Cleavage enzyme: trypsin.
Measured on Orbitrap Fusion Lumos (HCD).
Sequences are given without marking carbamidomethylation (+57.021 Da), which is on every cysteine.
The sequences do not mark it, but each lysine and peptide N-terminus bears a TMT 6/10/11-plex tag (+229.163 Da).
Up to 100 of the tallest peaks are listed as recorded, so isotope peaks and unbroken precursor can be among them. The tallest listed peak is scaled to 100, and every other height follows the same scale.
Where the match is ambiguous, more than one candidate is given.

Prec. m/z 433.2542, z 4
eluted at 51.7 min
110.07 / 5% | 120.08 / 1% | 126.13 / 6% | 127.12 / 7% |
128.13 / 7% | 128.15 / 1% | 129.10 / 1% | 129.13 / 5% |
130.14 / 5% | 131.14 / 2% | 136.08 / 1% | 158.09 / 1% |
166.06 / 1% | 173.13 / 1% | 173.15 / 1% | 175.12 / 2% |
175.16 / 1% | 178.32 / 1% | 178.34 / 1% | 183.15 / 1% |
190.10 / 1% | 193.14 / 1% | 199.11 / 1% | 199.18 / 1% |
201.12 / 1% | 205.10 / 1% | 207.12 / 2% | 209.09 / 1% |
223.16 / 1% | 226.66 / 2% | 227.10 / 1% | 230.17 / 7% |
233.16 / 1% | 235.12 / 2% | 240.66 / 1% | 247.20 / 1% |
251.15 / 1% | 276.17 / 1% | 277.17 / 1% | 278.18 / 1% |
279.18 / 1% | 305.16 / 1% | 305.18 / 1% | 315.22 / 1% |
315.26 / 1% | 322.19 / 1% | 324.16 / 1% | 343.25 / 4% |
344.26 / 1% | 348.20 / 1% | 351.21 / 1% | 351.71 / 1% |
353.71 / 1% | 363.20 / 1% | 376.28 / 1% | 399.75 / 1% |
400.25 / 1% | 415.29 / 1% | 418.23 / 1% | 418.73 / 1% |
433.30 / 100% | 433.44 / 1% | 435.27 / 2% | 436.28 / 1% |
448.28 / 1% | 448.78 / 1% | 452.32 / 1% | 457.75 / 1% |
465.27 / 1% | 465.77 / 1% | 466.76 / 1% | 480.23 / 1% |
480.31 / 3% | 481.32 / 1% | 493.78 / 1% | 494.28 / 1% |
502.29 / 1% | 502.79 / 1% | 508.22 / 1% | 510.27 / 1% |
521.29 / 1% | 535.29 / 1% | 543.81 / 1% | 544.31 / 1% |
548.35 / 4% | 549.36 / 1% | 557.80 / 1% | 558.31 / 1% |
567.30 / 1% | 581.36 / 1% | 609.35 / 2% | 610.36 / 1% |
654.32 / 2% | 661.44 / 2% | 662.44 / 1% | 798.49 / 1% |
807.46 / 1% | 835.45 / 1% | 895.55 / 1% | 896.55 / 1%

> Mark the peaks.
175.12: y1 +R; 322.19: y2 +F; 435.27: y3 +L; 548.35: y4 +L; 661.44: y5 +I; 798.49: y6 +H; 399.75: y6 2+; 895.55: y7 +P; 448.28: y7 2+; 343.25: b1 +I; 480.31: b2 +H; 240.66: b2 2+; 609.35: b3 +E; 305.18: b3 2+; 353.71: b4 2+ +P; 835.45: b5 +E; 418.23: b5 2+; 466.76: b6 2+ +P; 535.29: b7 2+ +H; 158.09: y1-NH3; 305.16: y2-NH3; 457.75: b6-H2O 2+; 315.26: a1; 452.32: a2; 581.36: a3; 807.46: a5; 199.11: internal EP-CO; 207.12: internal PH-CO; 209.09: internal EP-H2O; 223.16: internal HI-CO; 227.10: internal EP; 235.12: internal PH; 251.15: internal HI; 324.16: internal PEP; 110.07: imm(H); 120.08: imm(F); 230.17: whole tag; 126.13: reporter ion; 127.12: reporter ion; 128.13: reporter ion; 129.13: reporter ion; 130.14: reporter ion; 131.14: reporter ion; 344.26: b1 isotope; 400.25: y6 2+ isotope; 418.73: b5 2+ isotope; 436.28: y3 isotope; 448.78: y7 2+ isotope; 481.32: b2 isotope; 549.36: y4 isotope; 610.36: b3 isotope; 662.44: y5 isotope; 896.55: y7 isotope

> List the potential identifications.
IHEPEPHILLFR (0.99)

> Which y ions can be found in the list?
y1, y2, y3, y4, y5, y6 and y7.

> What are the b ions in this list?
b1, b2, b3, b4, b5, b6 and b7.

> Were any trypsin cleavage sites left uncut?
Count: 0.

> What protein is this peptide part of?
Cyclin-dependent kinases regulatory subunit 1 (CKS1B, P61024), residues 59 to 70; number of other genes with the same peptide: 1.